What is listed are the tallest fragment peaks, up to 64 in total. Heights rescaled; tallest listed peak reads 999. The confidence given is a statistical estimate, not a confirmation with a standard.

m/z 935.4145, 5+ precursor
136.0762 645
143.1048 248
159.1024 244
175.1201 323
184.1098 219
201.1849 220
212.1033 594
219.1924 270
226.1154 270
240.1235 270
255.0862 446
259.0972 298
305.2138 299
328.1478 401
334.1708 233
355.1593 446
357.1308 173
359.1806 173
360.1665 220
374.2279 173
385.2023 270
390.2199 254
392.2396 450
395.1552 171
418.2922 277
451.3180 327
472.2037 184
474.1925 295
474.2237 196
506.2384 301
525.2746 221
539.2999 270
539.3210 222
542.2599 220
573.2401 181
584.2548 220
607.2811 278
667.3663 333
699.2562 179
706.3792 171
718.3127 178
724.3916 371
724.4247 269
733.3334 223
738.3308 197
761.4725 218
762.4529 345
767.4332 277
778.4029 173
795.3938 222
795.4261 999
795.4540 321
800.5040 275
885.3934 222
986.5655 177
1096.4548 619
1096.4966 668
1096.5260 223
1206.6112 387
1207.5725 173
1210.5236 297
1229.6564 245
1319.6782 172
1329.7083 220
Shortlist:
1. [iTRAQ8plex]-SFQGAPQEGIPNFDNQQYYQTMQQVMQNPNFMTMAER	high
Calculated mass: 4672.1186 Da
Precursor mass error: -17.6 ppm
Explained intensity: 39%
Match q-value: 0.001
From protein: Ankyrin repeat domain-containing protein 2B (Ahy_A05g021723, A0A445CY91)
Protein's organism: Arachis hypogaea
Measured neutral mass: 4672.036 Da
Peak labels:
y1	175.1201
y4	506.2384
y5	607.2811
y6	738.3308
y7	885.3934
y9	1096.4966
y10	1210.5236
b1	392.2396
b2	539.3210
b3	667.3663
b4	724.3916
b5	795.4261
b9	1206.6112
b10	1319.6782
b4-H2O	706.3792
b5-NH3	778.4029
a5	767.4332
internal PQE	355.1593
immonium Y	136.0762
cleaved tag	305.2138

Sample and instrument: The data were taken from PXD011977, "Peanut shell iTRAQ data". Origin (species): Arachis hypogaea. The sample: run type: fraction series; material: shell; extract: high-pH reversed-phase peptide fraction; itraq channels: mixed treatment conditions. Proteolytic enzyme: trypsin. Instrument used: TripleTOF 5600.